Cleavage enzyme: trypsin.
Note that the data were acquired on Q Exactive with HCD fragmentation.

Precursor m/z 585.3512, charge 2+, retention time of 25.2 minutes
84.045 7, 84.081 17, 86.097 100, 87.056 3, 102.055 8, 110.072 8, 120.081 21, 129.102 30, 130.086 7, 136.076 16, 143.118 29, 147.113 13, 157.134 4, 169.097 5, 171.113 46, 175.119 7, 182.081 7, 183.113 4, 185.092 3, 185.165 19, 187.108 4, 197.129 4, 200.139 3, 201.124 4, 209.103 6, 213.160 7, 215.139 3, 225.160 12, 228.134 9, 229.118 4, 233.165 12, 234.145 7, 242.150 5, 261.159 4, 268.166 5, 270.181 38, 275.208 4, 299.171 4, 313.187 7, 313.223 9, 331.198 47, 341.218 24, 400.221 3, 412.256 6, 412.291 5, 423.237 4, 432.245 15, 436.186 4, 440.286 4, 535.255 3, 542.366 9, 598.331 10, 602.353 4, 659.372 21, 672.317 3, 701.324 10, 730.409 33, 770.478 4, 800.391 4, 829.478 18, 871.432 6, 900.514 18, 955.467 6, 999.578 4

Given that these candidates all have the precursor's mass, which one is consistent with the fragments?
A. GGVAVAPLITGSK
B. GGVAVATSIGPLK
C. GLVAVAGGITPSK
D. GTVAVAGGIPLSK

Option C: GLVAVAGGITPSK. b and y ions with a match: 2 for A, 1 for B, 14 for C and 2 for D.

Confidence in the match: near certain, 99%
Peak assignments: 86.10: imm L/I, 331.20: y(3), 171.11: b(2), 270.18: b(3), 730.41: y(8), 129.10: y(1)-H2O, 143.12: a(2), 341.22: b(4), 659.37: y(7), 185.17: internal LV-CO, 900.51: y(10), 829.48: y(9), 84.08: imm K-NH3, 432.25: y(4), 147.11: y(1), 228.13: internal VAG, 313.22: a(4), 213.16: internal LV, 234.15: y(2), 313.19: y(3)-H2O, 130.09: y(1)-NH3, 242.15: internal AVA, 412.29: a(5), 602.35: y(6), 197.13: internal IT-H2O, 440.29: b(5), 999.58: y(11), 299.17: internal AVAG, 215.14: internal IT, 185.09: internal PS